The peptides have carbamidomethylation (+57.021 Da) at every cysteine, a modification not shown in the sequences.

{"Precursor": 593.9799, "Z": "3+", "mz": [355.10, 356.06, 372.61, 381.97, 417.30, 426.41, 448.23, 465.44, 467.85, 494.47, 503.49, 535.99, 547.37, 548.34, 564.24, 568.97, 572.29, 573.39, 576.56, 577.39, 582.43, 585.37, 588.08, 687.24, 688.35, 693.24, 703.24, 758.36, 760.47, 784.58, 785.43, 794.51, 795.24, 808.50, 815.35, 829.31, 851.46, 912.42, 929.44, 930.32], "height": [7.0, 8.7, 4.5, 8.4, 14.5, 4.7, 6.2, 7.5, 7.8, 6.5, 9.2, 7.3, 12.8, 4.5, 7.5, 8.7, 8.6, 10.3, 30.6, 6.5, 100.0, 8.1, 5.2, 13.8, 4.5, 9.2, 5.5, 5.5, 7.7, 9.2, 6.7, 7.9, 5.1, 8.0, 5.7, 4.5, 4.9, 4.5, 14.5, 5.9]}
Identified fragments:
| m/z | ion |
|---|---|
| 572.29 | y5 |
| 687.24 | y6 +D |
| 815.35 | y7 +Q |
| 929.44 | y8 +N |
| 465.44 | y8++ |
| 851.46 | b8 |
| 426.41 | b8++ |
| 547.37 | b10++ +NQ |
| 760.47 | b14++ |
| 417.30 | b8-H2O++ |
| 808.50 | b15-H2O++ |
| 688.35 | y6 isotope |
| 930.32 | y8 isotope |
Proposed sequence: HLVVETTANQDPLTNK
Confidence: 90%
Could also be: n/a
Precursor error: +0.9 ppm | Bonds covered: 5 of 15 | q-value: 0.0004 | Source protein: Superoxide dismutase (KP509_21G003000, A0A8T2S8Y7) | Residues: 164-179 | Neutral mass: 1778.918 Da

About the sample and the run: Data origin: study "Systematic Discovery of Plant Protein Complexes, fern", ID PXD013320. Derived from Ceratopteris richardii. Sample conditions: run type: fraction series; material: frond extract; extract: native extract, size exclusion chromatography. Cleaved with trypsin. The data come from Orbitrap Fusion. The fragment scans are low resolution (about ±0.5 m/z).